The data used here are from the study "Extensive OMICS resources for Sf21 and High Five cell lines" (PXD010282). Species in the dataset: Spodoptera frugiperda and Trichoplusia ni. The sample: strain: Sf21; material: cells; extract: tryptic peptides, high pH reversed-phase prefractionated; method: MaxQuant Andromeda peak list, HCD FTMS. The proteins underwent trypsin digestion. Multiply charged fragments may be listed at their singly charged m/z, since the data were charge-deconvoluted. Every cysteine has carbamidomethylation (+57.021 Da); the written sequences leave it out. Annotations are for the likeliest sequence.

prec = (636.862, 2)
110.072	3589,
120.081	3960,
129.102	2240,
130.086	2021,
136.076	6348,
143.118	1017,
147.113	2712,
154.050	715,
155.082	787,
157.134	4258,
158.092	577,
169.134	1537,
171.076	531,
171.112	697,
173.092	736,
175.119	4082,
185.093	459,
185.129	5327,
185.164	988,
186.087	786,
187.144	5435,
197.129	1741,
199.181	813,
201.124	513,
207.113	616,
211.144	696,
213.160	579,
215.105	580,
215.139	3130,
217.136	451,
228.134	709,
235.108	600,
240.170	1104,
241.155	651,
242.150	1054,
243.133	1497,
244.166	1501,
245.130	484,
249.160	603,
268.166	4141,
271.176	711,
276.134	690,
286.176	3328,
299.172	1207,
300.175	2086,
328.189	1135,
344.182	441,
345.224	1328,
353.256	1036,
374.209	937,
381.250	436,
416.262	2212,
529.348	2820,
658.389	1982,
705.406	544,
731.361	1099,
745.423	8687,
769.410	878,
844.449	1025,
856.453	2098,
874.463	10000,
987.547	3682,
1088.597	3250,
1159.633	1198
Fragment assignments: int(AV-CO) = 143.118; int(AT-H2O) = 155.082; a2 = 157.134; y1-NH3 = 158.092; int(AV) = 171.112; int(AT) = 173.092; y1 = 175.119; b2 = 185.129; int(TL-CO) = 187.144; int(TL-H2O) = 197.129; int(TL) = 215.139; int(AAV) = 242.150; int(LE) = 243.133; b3-H2O = 268.166; b3 = 286.176; int(TLE) = 344.182; y3 = 345.224; b4-H2O = 381.250; y4 = 416.262; y5 = 529.348; y6 = 658.389; y7 = 745.423; y8-H2O = 856.453; y8 = 874.463; y9 = 987.547; y10 = 1088.597; y11 = 1159.633
Best hit: LATLESELAAVR (high, 99%)
Calculated mass: 1271.7085 Da
Share of listed intensity explained: 62%
Protein's organism: Spodoptera frugiperda
Measured neutral mass: 1271.709 Da